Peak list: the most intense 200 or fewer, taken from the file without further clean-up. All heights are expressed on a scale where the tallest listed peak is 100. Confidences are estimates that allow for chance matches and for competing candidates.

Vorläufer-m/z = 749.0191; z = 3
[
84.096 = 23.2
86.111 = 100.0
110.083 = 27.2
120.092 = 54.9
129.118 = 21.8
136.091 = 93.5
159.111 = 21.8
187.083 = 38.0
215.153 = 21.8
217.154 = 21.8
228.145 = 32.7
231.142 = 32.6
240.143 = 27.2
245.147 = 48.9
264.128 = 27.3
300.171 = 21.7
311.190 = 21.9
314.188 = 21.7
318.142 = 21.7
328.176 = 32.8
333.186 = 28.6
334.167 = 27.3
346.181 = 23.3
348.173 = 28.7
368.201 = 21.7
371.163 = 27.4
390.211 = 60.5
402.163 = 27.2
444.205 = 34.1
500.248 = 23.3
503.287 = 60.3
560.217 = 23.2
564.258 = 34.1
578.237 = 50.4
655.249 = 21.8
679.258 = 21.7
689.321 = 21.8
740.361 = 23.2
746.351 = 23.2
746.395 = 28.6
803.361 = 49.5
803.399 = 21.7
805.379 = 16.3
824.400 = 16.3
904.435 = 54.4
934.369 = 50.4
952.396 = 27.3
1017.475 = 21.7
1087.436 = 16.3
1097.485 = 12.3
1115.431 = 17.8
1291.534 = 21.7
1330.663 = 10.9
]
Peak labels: 187.083: y4-NH3 2+, 328.176: b3-H2O, 333.186: y3, 346.181: b3, 390.211: y4, 444.205: y10-NH3 2+, 500.248: y11-H2O 2+, 503.287: y5, 564.258: b5, 578.237: PFMSD internal, 679.258: b6, 689.321: y7, 746.351: y8, 803.399: y9, 904.435: y10, 934.369: b8-H2O, 952.396: b8, 1097.485: b9-H2O, 1115.431: b9
First choice: TPFMSDWSYLITGGGEIGGEK - 99%
Chemical formula: C101H149N23O33S
Calculated monoisotopic mass: 2244.0409 Da
Mass error: -2.4 ppm
Share of listed intensity explained: 38%
Bond coverage: 12 of 20
Observed mass: 2244.035 Da
Order taken from the database: T1-F3, M4-S5, W7-S8, G15-E16, G19-K21

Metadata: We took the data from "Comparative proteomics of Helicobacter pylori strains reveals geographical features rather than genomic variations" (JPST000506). Conditions of this sample: organism: Helicobacter pylori. Proteins were cut into peptides with trypsin.